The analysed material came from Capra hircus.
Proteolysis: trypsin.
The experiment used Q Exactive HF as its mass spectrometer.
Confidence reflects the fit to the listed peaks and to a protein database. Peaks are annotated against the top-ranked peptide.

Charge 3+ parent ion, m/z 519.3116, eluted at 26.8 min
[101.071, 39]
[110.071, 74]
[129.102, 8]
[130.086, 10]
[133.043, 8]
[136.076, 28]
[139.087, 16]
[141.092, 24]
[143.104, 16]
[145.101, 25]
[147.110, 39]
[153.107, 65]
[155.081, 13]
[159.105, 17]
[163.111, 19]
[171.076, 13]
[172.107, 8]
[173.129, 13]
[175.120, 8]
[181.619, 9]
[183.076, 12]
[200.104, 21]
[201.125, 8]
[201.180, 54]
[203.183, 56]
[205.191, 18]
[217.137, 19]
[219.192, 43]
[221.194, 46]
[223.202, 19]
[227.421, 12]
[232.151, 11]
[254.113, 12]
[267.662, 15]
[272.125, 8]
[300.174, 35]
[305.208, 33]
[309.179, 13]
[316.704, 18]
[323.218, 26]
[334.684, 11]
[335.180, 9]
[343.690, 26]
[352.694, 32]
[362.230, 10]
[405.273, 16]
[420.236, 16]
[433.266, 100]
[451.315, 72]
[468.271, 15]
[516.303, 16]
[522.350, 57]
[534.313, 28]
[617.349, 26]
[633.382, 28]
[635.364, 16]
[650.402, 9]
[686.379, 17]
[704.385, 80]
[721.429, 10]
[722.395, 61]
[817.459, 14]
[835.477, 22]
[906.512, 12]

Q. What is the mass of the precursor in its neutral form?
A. Computed: 1554.913 Da. Method: (m/z − 1.00728) × 3.

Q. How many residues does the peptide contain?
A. Length: 9 residues.

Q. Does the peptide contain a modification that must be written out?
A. Yes. Mods: an iTRAQ 8-plex tag on the N-terminus and an iTRAQ 8-plex tag on K9.

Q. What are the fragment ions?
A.
451.315	y1 +K(itraq8)
522.350	y2 +A
650.402	y3 +Q
433.266	b1 +(itraq8)-Q
534.313	b2 +T
635.364	b3 +T
722.395	b4 +S
835.477	b5 +L
906.512	b6 +A
633.382	y3-NH3
516.303	b2-H2O
617.349	b3-H2O
704.385	b4-H2O
817.459	b5-H2O
405.273	a1
101.071	imm Q
305.208	tag ion

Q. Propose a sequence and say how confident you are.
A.
- (itraq8)-QTTSLAQAK(itraq8) [very strong]

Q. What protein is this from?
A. Treacle ribosome biosis factor 1 (TCOF1, A0A452DVG1), residues 422 to 430 (not unique: other genes encoding it, 3).